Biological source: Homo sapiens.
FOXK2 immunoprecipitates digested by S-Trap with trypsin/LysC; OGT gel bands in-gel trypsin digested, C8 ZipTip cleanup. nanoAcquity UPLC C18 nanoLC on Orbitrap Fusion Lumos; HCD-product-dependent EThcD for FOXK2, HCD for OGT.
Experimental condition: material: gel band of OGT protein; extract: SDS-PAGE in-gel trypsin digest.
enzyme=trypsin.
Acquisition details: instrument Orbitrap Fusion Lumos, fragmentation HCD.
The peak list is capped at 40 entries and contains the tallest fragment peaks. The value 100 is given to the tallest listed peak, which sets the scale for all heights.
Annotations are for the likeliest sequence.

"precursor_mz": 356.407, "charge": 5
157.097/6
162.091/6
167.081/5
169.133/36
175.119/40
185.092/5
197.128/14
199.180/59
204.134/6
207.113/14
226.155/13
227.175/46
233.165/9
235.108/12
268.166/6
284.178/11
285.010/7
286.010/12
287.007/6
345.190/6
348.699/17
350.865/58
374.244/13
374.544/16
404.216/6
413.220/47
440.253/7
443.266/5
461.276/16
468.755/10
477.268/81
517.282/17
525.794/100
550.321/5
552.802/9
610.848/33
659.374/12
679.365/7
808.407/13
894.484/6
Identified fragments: 175.119 -> y1+ | 284.178 -> y4++ | 348.699 -> y5++ | 413.220 -> y6++ | 477.268 -> y7++ | 525.794 -> y8++ | 350.865 -> y8+++ | 374.544 -> y9+++ | 610.848 -> y10++ | 659.374 -> y11++ | 227.175 -> b2+ | 374.244 -> b3+ | 461.276 -> b4+ | 550.321 -> y4-NH3+ | 679.365 -> y5-NH3+ | 808.407 -> y6-NH3+ | 404.216 -> y6-H2O++ | 468.755 -> y7-NH3++ | 517.282 -> y8-NH3++ | 552.802 -> y9-NH3++ | 443.266 -> b4-H2O+ | 199.180 -> a2+ | 157.097 -> int. SP-CO | 167.081 -> int. SP-H2O | 169.133 -> int. PV-CO | 185.092 -> int. SP | 197.128 -> int. PV | 207.113 -> int. FS-CO | 226.155 -> int. PK | 235.108 -> int. FS | 268.166 -> int. PVA
Likeliest peptide: IIFSPVAPKEEHVRR [99%]
Theoretical neutral mass: 1776.9999 Da | Matched intensity: 92% | Bond coverage: 11 of 14 | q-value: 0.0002 | Source protein: UDP-N-acetylglucosamine--peptide N-acetylglucosaminyltransferase 110 kDa subunit (OGT, O15294) | Protein positions: 900-914 | Observed mass: 1776.999 Da | Residues the ladder does not order: H12-R14